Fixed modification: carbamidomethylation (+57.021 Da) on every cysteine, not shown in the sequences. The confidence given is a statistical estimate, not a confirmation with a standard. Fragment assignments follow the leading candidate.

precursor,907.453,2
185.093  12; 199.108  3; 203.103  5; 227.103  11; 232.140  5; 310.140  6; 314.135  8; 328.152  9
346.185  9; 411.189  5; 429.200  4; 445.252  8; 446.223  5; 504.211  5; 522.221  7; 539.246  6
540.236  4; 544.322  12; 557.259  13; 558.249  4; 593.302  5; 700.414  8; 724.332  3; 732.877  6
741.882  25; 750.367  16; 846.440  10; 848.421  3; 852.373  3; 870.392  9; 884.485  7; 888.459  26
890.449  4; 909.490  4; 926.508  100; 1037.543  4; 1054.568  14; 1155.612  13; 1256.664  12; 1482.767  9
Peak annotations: [(232.14, "y2 +GR"), (346.19, "y3 +N"), (445.25, "y4 +V"), (544.32, "y5 +V"), (700.41, "y7 +GV"), (926.51, "y9 +PE"), (1054.57, "y10 +Q"), (1155.61, "y11 +T"), (1256.66, "y12 +T"), (1482.77, "y14 +PE"), (741.88, "y14^2"), (203.10, "b2 +TT"), (429.20, "b4 +EP"), (909.49, "y9-NH3"), (1037.54, "y10-NH3"), (732.88, "y14-H2O^2"), (848.42, "y16-NH3^2"), (185.09, "b2-H2O"), (314.14, "b3-H2O"), (411.19, "b4-H2O"), (540.24, "b5-H2O"), (870.39, "b8-H2O"), (199.11, "int. EP-CO"), (227.10, "int. EP"), (310.14, "int. TEP-H2O"), (328.15, "int. TEP"), (557.26, "int. PETTQ")]
Proposed peptides:
#1 TTEPETTQPEGVVVNGR, probability 99%
Calculated monoisotopic mass: 1812.8854 Da | Share of listed intensity explained: 76% | Backbone bonds with an ion: 12 of 16 | Source protein: Beta-adducin (ADD2, P35612) | Residues: 636-652 | Organism: Homo sapiens | Observed mass: 1812.891 Da

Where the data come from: Material from Homo sapiens was analysed. Precursor fragmentation: HCD.